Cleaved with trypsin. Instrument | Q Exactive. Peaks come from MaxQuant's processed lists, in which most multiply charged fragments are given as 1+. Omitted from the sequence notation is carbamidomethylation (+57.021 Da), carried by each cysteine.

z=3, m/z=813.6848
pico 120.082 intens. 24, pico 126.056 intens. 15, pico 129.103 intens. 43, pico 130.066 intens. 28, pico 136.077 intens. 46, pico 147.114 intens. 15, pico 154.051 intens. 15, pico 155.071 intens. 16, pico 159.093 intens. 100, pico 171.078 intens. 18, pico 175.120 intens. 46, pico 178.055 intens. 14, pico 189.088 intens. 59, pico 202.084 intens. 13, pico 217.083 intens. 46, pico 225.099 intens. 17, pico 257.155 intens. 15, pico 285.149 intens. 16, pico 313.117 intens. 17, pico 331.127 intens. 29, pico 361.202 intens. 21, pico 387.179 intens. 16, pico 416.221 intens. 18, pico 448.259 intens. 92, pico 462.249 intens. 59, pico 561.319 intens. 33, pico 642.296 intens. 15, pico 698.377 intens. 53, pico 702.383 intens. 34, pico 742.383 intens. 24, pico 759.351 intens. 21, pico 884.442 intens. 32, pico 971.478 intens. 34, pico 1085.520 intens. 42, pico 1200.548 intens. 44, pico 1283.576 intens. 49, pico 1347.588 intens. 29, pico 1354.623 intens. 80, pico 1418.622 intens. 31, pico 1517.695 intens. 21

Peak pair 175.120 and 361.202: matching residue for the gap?
Here the gap is 186.082, a match for tryptophan (W) with its residue mass of 186.079.

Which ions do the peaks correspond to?
- y1, 175.120
- y2, 361.202
- y3, 462.249
- y4, 561.319
- y5, 698.377
- y7, 884.442
- y8, 971.478
- y9, 1085.520
- y10, 1200.548
- y11, 1347.588
- y12, 1418.622
- b2, 217.083
- b4, 331.127
- y12-CH4SO, 1354.623
- y13-CH4SO, 1517.695
- b4-H2O, 313.117
- a2, 189.088
- int(NS), 202.084
- immonium Y, 136.077
- immonium W, 159.093

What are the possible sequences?
* SEGGLGGNWYAM(ox)DNSGEHVTWR (confident)

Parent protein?
Cation-independent mannose-6-phosphate receptor (IGF2R, P11717), residues 786 to 807.

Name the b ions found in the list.
b2 and b4.

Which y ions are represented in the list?
y1, y2, y3, y4, y5, y7, y8, y9, y10, y11 and y12.